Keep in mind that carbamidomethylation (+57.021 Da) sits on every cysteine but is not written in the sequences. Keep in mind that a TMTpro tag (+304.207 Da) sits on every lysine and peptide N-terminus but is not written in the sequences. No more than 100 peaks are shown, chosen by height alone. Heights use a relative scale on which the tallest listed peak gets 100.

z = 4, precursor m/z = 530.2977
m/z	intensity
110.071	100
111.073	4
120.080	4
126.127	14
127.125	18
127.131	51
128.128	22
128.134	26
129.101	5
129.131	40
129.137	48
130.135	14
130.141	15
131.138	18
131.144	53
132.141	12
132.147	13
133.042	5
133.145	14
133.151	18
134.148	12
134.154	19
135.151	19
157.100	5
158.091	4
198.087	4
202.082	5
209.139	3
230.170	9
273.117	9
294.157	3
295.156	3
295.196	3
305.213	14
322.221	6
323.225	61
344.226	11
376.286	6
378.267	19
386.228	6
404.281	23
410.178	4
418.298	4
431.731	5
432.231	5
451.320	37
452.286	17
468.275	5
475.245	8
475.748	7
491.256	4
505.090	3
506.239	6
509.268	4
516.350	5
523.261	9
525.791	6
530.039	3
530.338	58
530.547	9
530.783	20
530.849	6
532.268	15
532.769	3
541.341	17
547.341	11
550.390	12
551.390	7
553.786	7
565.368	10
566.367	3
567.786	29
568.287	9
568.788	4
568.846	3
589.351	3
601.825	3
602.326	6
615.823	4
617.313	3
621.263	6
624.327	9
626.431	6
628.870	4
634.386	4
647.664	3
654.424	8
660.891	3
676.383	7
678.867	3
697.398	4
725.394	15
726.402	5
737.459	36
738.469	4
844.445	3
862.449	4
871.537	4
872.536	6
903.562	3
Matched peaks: 451.320 [y1]; 550.390 [y2]; 344.226 [y3++]; 871.537 [y5]; 628.870 [y9++]; 697.398 [y10++]; 452.286 [b1]; 565.368 [b2]; 725.394 [b3]; 862.449 [b4]; 431.731 [b4++]; 475.245 [b5++]; 532.268 [b6++]; 567.786 [b7++]; 624.327 [b8++]; 844.445 [b4-H2O]; 523.261 [b6-H2O++]; 615.823 [b8-NH3++]; 525.791 [parent-H2O++++]; 202.082 [internal-SN]; 273.117 [internal-SNA]; 410.178 [internal-HSNA]; 110.071 [imm H]; 120.080 [imm F]; 133.042 [imm C(cam)]; 305.213 [whole tag]; 126.127 [reporter]; 127.125 [reporter]; 127.131 [reporter]; 128.128 [reporter]; 128.134 [reporter]; 129.131 [reporter]; 129.137 [reporter]; 130.135 [reporter]; 130.141 [reporter]; 131.138 [reporter]; 131.144 [reporter]; 132.141 [reporter]; 132.147 [reporter]; 133.145 [reporter]; 133.151 [reporter]; 134.148 [reporter]; 134.154 [reporter]; 135.151 [reporter]; 111.073 [imm H M+1]; 432.231 [b4++ M+1]; 475.748 [b5++ M+1]; 532.769 [b6++ M+1]; 551.390 [y2 M+1]; 566.367 [b2 M+1]; 568.287 [b7++ M+1]; 568.788 [b7++ M+2]; 726.402 [b3 M+1]
Candidates:
1. FLCHSNALPSHVK: 99%
Modifications: only the fixed ones; Molecular formula: C83[13C]14H154N22[15N]4O24S; Calculated monoisotopic mass: 2117.1701 Da; Mass error: -4.0 ppm; Share of listed intensity explained: 65%

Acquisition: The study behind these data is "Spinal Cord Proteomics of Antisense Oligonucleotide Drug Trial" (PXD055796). This sample is of Homo sapiens origin. Sample conditions: run type: fraction series; material: spinal cord tissue; extract: high-pH reversed-phase peptide fraction; fraction: 28. The peptides result from digestion with trypsin. The instrument in this experiment was Orbitrap Astral; ions were fragmented by HCD.